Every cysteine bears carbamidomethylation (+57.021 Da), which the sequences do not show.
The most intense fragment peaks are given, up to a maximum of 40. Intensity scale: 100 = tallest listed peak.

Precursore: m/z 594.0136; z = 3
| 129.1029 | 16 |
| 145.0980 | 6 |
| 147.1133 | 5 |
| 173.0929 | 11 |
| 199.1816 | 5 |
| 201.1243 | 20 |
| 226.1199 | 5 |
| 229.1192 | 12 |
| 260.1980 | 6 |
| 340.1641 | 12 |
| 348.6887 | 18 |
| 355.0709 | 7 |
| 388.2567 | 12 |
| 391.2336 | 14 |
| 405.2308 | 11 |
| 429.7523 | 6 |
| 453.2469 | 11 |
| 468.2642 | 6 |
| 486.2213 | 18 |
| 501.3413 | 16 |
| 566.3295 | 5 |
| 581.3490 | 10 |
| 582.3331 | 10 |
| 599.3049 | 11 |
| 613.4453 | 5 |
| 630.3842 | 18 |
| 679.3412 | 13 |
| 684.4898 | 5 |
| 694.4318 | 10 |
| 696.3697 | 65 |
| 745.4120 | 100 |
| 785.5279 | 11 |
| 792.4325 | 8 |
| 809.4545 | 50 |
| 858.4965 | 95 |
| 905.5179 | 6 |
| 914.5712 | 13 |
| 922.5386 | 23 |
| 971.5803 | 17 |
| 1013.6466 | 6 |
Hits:
#1 DLKPQNLLIN[Deamidated]ELGAIK, probability 99%
Mods: deamidation on N10
Formula: C80H138N20O25
Monoisotopic mass: 1779.0142 Da
Explained intensity: 79%
Source protein: Cyclin-dependent kinase 3 (CDK3, Q00526)
Protein positions: 127-142
Taxon: Homo sapiens
Ion assignments: 129.1029 (y1-H2O), 147.1133 (y1), 201.1243 (a2), 226.1199 (int(PQ)), 229.1192 (b2), 260.1980 (y2), 340.1641 (int(PQN)), 348.6887 (b6^2+), 388.2567 (y4), 405.2308 (b7^2+), 429.7523 (y8^2+), 453.2469 (int(PQNL)), 501.3413 (y5), 566.3295 (int(PQNLL)), 630.3842 (y6), 679.3412 (b6-NH3), 696.3697 (b6), 745.4120 (y7), 792.4325 (b7-NH3), 809.4545 (b7), 858.4965 (y8), 905.5179 (b8-NH3), 922.5386 (b8), 971.5803 (y9)

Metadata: Sample species: Homo sapiens. The digesting enzyme was trypsin. The data were collected using HCD fragmentation.